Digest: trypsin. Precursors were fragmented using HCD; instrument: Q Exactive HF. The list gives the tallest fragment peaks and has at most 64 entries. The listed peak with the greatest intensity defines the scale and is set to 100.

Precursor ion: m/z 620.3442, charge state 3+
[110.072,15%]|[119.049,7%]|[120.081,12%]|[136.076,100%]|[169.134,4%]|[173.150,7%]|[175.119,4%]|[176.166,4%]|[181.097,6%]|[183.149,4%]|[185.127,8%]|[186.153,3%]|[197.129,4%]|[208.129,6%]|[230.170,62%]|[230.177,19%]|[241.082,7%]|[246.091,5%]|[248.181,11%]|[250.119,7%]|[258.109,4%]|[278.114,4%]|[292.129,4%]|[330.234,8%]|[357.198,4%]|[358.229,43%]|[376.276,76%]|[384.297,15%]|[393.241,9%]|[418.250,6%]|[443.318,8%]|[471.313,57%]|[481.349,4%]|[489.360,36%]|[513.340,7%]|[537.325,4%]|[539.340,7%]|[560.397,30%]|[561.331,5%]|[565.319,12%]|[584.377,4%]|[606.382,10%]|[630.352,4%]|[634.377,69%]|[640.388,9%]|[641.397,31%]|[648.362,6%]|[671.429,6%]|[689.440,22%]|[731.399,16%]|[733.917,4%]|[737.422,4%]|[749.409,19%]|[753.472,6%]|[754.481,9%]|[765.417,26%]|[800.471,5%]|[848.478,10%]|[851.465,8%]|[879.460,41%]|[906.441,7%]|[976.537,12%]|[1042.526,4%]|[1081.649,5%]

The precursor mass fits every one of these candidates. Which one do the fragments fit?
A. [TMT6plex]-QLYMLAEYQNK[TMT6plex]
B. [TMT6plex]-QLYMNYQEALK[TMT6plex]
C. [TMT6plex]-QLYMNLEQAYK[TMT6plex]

Choice B, [TMT6plex]-QLYMNYQEALK[TMT6plex].

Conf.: high, 99%
Identified fragments: 136.076 is imm(Y), 185.127 is internal-AL, 230.170 is tag ion, 246.091 is internal-MN, 250.119 is internal-NY-CO, 258.109 is internal-QE, 278.114 is internal-NY, 292.129 is internal-YQ, 330.234 is a1, 358.229 is b1, 376.276 is y1, 443.318 is a2, 471.313 is b2, 489.360 is y2, 560.397 is y3, 606.382 is a3, 634.377 is b3, 671.429 is y4-H2O, 689.440 is y4, 737.422 is a4, 765.417 is b4, 800.471 is y5-NH3, 851.465 is a5, 879.460 is b5, 1042.526 is b6